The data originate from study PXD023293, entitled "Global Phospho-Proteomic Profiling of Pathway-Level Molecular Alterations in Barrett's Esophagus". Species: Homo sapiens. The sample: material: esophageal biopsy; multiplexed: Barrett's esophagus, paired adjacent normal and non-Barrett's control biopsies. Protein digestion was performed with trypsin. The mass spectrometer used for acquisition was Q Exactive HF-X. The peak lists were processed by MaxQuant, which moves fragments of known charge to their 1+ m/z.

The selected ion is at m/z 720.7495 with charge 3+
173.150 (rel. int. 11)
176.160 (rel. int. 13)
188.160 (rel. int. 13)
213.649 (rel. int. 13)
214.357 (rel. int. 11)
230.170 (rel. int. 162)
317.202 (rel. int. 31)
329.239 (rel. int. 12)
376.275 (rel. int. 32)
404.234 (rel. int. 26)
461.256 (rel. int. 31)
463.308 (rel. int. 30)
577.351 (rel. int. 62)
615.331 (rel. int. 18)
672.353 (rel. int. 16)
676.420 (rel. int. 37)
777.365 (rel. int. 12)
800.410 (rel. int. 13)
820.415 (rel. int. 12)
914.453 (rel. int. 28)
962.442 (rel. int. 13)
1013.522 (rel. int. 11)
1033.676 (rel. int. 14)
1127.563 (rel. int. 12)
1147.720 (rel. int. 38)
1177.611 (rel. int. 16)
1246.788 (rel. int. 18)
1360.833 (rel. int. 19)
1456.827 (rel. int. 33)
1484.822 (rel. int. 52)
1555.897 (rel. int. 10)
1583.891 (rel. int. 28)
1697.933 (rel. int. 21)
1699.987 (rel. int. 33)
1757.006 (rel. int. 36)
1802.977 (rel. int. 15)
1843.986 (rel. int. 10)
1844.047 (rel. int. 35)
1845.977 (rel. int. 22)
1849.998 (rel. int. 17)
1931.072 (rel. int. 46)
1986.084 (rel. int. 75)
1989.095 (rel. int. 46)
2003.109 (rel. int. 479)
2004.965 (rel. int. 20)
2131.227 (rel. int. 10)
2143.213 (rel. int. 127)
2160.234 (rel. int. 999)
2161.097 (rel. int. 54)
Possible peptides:
1) [TMT6plex]-SSGPGGQNVNK[TMT6plex]VNSK[TMT6plex], 99%
Chemical formula: C83[13C]12H161N24[15N]3O29
Monoisotopic mass: 2159.2267 Da
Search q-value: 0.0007
Source protein: Large ribosomal subunit protein mL62 (MRPL58, Q14197)
Precursor neutral mass: 2159.227 Da
Fragment ions:
376.275: y1
463.308: y2
577.351: y3
676.420: y4
1033.676: y5
1147.720: y6
1246.788: y7
1360.833: y8
1699.987: y12
1757.006: y13
1844.047: y14
317.202: b1
404.234: b2
461.256: b3
615.331: b5
672.353: b6
800.410: b7
914.453: b8
1013.522: b9
1127.563: b10
1484.822: b11
1583.891: b12
1697.933: b13
1456.827: a11
1555.897: a12
2160.234: prec
230.170: tag ion